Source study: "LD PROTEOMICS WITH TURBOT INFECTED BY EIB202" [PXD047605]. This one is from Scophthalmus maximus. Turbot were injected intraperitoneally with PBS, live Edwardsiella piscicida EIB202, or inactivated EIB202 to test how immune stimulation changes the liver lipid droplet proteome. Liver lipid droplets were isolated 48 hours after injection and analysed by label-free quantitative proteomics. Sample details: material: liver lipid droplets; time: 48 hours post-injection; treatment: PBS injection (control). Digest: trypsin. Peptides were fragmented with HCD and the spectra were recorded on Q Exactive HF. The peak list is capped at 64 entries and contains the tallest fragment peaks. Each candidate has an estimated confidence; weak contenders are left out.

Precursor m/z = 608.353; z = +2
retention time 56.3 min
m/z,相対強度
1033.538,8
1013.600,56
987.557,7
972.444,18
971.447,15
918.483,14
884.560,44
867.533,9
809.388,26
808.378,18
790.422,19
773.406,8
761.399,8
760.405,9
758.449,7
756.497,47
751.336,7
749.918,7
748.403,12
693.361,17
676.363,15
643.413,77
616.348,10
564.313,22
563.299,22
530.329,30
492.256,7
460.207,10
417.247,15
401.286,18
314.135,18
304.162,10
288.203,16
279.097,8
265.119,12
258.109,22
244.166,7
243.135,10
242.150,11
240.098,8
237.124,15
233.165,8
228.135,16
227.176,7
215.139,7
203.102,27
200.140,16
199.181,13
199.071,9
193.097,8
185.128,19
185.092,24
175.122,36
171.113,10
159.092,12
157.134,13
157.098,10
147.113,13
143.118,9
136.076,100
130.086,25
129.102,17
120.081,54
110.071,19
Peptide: TTEQILEILR - confident, 99%
Chemical formula: C53H94N14O18 | Bond coverage: 7 of 9 | Precursor neutral mass: 1214.691 Da | Stretches of unproven order: L9-R10
Fragment matches: 185.092 = b(2)-H2O, 203.102 = b(2), 288.203 = y(2), 314.135 = b(3)-H2O, 401.286 = y(3), 460.207 = b(4), 530.329 = y(4), 643.413 = y(5), 756.497 = y(6), 867.533 = y(7)-NH3, 884.560 = y(7), 1013.600 = y(8)
Likely interfering peptide: TYVQEEVYDEFLER (3+, m/z 607.28): 265.119 = b(2), 304.162 = y(2), 417.247 = y(3), 564.313 = y(4), 693.361 = y(5), 971.447 = y(7)